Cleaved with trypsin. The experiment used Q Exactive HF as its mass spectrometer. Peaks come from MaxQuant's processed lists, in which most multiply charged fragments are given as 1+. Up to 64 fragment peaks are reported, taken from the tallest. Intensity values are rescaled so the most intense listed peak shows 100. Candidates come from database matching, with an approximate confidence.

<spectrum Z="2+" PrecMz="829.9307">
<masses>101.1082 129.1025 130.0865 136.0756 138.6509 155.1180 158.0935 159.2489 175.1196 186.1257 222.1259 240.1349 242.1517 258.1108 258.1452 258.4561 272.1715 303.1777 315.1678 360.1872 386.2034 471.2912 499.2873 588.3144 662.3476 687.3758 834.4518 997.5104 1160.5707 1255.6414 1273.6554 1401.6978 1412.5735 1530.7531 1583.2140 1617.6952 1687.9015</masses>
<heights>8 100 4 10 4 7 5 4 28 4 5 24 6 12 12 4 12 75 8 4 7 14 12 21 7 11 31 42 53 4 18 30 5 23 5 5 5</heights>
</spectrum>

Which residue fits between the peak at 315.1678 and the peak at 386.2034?
The gap equals 71.0356 and corresponds to alanine (A), which has a residue mass of 71.0371.

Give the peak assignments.
- y1 +R, 175.1196
- y3 +GA, 303.1777
- y6 +GID, 588.3144
- y7 +V, 687.3758
- y8 +F, 834.4518
- y9 +Y, 997.5104
- y10 +Y, 1160.5707
- y11 +L, 1273.6554
- y13 +GA, 1401.6978
- y14 +E, 1530.7531
- b2 +KE, 258.1452
- b3 +G, 315.1678
- b4 +A, 386.2034
- b5 +L, 499.2873
- b6 +Y, 662.3476
- y1-NH3, 158.0935
- y11-H2O, 1255.6414
- b2-H2O, 240.1349
- a1, 101.1082
- a5, 471.2912
- int. GAL, 242.1517
- int. EGA, 258.1108
- immonium Y, 136.0756

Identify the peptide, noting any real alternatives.
KEGALYYFVGIDGAR [99%]

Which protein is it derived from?
3-hydroxyacyl-[acyl-carrier-protein] dehydratase FabZ (fabZ, Q0KA27), residues 84 to 98.

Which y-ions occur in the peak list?
y1, y3, y6, y7, y8, y9, y10, y11, y13 and y14.